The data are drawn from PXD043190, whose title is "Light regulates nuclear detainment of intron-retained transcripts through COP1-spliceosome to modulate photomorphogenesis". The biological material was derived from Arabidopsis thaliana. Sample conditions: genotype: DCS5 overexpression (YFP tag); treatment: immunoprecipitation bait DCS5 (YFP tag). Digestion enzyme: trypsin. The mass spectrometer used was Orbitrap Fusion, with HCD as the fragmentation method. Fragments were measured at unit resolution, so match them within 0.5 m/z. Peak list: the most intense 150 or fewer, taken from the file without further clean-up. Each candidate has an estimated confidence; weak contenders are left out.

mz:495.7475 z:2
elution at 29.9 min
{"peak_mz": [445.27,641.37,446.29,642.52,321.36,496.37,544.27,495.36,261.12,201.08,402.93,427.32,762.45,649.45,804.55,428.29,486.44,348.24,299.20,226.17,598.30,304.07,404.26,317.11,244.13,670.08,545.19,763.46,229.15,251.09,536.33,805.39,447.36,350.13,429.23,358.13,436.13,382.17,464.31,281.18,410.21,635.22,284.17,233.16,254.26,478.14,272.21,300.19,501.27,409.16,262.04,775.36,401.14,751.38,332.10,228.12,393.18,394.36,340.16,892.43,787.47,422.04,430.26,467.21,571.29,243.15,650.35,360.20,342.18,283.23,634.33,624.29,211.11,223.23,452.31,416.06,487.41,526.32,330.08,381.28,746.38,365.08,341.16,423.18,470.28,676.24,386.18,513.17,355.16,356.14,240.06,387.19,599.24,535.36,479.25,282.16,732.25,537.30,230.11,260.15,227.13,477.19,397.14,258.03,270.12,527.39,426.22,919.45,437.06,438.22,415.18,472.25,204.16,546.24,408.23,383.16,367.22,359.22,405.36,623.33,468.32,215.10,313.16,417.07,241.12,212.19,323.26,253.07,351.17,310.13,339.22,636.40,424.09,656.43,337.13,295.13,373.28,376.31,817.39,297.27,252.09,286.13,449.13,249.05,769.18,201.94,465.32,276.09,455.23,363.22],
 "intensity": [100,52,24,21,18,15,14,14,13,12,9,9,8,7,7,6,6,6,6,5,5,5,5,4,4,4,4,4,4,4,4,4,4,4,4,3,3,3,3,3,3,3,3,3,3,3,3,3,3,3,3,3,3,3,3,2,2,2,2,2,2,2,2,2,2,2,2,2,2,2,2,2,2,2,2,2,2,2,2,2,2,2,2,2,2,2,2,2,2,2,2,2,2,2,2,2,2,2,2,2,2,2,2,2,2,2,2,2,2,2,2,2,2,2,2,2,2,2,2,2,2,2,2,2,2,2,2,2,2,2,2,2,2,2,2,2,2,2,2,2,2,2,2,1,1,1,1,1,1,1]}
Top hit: ADYPVPSNK
Probability correct: 99%
Calculated mass: 989.4818 Da | Precursor mass error: -1.4 ppm | Intensity explained: 43% | Stretches of unproven order: A1-D2, N8-K9
Assignments: 243.15 is y(2)-H2O; 244.13 is y(2)-NH3; 261.12 is y(2); 321.36 is y(6)(2+); 332.10 is b(3)-H2O; 348.24 is y(3); 350.13 is b(3); 402.93 is y(7)(2+); 427.32 is y(4)-H2O; 445.27 is y(4); 446.29 is y(4) M+1; 526.32 is y(5)-H2O; 544.27 is y(5); 545.19 is y(5) M+1; 641.37 is y(6); 642.52 is y(6) M+1